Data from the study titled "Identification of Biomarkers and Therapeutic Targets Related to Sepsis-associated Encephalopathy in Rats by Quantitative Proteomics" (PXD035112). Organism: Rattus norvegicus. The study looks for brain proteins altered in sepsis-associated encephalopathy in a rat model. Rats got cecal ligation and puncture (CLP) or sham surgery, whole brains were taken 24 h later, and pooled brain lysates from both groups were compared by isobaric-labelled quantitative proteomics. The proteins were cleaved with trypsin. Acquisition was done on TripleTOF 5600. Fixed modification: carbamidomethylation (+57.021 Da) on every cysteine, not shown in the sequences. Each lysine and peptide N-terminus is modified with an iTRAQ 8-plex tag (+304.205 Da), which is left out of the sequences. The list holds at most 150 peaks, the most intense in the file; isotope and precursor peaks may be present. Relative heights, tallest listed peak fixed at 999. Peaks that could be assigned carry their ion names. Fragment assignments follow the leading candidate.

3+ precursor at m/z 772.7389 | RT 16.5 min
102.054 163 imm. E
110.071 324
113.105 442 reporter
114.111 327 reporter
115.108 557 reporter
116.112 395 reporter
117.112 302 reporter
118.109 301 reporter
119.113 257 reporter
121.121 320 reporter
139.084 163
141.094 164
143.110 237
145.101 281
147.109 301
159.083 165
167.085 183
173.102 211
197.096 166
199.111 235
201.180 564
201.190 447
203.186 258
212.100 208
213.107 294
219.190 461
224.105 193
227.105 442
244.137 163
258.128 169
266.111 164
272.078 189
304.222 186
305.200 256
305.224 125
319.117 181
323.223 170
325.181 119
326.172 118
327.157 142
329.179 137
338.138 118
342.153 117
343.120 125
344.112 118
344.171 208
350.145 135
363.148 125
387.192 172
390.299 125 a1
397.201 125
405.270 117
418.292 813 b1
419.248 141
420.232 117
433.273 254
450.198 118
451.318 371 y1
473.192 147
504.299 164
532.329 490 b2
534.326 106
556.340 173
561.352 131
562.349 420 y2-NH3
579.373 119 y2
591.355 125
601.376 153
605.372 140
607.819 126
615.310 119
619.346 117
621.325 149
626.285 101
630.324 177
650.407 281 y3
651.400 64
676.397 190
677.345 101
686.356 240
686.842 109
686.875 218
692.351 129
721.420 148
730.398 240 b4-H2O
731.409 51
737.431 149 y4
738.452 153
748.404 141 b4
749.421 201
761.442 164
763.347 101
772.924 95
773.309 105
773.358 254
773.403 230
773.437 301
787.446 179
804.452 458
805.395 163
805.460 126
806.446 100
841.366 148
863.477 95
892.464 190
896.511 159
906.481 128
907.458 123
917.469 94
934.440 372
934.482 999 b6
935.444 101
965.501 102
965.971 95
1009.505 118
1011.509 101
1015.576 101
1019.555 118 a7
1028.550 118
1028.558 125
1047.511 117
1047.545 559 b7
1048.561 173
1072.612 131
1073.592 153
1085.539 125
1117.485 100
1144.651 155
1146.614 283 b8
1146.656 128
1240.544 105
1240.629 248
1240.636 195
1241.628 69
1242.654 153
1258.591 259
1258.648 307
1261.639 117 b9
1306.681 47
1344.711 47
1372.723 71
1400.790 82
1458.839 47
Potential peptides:
- LNSEGELVDCGTSAQK 0.99
Modifications: only the fixed ones; Formula: C82[13C]14H162N26[15N]2O35S; Mass error: +2.6 ppm; Matched intensity: 29%; Bonds covered: 11 of 15; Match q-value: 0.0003